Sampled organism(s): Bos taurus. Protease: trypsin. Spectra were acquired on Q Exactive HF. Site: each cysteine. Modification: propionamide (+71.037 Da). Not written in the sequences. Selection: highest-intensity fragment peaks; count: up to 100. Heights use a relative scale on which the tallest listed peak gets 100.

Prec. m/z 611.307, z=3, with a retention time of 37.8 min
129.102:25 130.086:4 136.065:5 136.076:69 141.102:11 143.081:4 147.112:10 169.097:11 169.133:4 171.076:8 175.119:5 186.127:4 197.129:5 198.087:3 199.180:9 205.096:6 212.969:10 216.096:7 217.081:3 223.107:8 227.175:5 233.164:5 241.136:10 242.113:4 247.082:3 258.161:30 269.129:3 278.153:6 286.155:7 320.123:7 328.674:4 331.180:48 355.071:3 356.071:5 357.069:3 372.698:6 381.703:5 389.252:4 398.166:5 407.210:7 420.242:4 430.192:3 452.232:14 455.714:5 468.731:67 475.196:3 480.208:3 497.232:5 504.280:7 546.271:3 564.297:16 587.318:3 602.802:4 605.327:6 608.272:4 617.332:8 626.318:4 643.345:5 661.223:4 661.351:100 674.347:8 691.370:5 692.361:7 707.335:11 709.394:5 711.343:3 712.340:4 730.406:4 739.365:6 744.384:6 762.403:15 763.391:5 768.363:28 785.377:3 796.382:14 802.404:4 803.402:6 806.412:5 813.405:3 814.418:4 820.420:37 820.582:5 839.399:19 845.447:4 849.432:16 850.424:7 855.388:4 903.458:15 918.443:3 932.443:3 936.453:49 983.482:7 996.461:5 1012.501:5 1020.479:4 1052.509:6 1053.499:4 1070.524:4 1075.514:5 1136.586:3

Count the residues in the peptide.
The peptide has 17 residues.

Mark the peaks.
{"y1-18": 129.102, "y1-17": 130.086, "imm(Y)": 136.076, "y1": 147.112, "b3-18^2": 186.127, "int(SQ-18)": 198.087, "int(SQ)": 216.096, "int(DT)": 217.081, "int(PGS)": 242.113, "b2-18": 258.161, "y7^2": 331.180, "y8-18^2": 372.698, "y8^2": 381.703, "b3": 389.252, "y4": 420.242, "b4": 504.280, "y6": 564.297, "b5-18": 587.318, "b5": 605.327, "y7-18": 643.345, "y7": 661.351, "b6-18": 674.347, "b6": 692.361, "y8-18": 744.384, "y8": 762.403, "b7-18": 802.404, "b7-17": 803.402, "b7": 820.420, "y9": 849.432, "b8": 983.482, "y10": 1012.501, "b9-18": 1052.509, "b9-17": 1053.499, "b9": 1070.524}

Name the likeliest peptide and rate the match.
#1 KFLDTSQYSTPGSSSVK | 99%
Likely also present: FGDPVVQSDMK [z=2] - b2 205.096, y2 278.153, b3 320.123, y4 480.208, y5 608.272, y6 707.335, y7 806.412, y8 903.458, y10 1075.514